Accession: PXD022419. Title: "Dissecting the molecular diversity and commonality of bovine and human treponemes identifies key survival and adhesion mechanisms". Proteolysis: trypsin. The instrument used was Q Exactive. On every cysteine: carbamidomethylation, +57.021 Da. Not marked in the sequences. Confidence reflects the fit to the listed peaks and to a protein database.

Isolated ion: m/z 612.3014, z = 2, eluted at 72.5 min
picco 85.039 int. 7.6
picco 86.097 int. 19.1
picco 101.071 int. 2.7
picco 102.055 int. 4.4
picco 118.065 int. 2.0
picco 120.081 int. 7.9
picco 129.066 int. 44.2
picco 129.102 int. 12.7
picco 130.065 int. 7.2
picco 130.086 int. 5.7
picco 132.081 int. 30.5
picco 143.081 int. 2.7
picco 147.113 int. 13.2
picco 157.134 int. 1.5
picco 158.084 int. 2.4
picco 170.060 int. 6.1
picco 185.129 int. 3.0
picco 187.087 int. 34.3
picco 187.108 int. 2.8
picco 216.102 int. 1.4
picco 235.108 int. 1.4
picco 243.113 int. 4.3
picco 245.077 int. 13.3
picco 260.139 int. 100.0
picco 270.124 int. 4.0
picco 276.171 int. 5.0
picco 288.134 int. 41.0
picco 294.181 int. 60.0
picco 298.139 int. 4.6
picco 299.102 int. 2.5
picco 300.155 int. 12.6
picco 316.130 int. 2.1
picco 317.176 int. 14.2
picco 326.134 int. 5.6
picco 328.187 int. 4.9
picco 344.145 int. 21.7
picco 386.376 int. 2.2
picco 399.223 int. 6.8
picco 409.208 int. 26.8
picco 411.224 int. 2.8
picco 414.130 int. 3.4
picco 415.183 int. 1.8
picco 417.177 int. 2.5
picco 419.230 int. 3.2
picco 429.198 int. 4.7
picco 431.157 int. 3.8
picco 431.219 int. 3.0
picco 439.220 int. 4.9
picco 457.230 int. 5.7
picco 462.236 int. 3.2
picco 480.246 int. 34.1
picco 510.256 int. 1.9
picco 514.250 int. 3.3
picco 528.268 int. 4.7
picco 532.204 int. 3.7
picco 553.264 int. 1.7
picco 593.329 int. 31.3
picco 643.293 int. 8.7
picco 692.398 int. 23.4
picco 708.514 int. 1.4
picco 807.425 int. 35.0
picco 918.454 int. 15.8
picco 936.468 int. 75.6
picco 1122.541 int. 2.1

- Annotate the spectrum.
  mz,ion
147.113,y1
294.181,y2
409.208,y3
480.246,y4
593.329,y5
692.398,y6
807.425,y7
936.468,y8
1122.541,y9
288.134,b2
417.177,b3
532.204,b4
129.102,y1-18
130.086,y1-17
276.171,y2-18
462.236,y4-18
918.454,y8-18
553.264,y9-17^2
270.124,b2-18
260.139,a2
157.134,int(LA-28)
185.129,int(LA)
245.077,int(ED)
300.155,int(LAD)
316.130,int(WE)
326.134,int(EDV-18)
328.187,int(DVL)
344.145,int(EDV)
399.223,int(DVLA)
431.157,int(WED)
457.230,int(EDVL)
86.097,imm. L/I
102.055,imm. E
120.081,imm. F

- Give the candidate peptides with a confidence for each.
  TWEDVLADFK
Reliability: confident, 99%

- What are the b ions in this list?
  b2, b3 and b4.